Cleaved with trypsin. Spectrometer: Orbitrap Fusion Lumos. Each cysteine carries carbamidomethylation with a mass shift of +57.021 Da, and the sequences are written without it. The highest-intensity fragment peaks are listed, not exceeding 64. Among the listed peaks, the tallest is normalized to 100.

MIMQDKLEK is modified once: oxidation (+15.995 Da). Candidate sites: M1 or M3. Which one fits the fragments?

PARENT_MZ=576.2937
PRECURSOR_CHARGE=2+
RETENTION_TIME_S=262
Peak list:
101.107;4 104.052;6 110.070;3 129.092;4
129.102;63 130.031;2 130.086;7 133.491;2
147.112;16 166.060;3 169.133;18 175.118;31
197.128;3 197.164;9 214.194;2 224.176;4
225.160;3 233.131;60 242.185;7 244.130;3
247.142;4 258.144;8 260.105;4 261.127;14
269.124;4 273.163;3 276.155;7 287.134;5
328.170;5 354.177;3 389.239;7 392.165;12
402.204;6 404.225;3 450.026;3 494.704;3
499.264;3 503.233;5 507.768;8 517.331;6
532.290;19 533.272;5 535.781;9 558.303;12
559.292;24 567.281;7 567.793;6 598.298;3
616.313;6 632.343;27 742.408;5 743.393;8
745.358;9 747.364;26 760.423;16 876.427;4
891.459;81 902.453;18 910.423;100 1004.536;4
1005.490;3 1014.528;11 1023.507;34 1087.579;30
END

Ion(s) b2 at 261.127, y7 at 891.459 and y8 at 1004.536: match for M1, no match for M3. The modification is on M1: M[Oxidation]IMQDKLEK.

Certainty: high
Ion assignments:
mz,ion
101.107,imm. K
104.052,imm. M
129.102,y1-18
130.086,y1-17
147.112,y1
197.128,b2-64
233.131,a2
258.144,y2-18
261.127,b2
276.155,y2
328.170,b3-64
389.239,y3
392.165,b3
503.233,b8^2
517.331,y4
567.281,prec-18^2
742.408,y6-18
743.393,y6-17
760.423,y6
876.427,b7
891.459,y7
1004.536,y8
1005.490,b8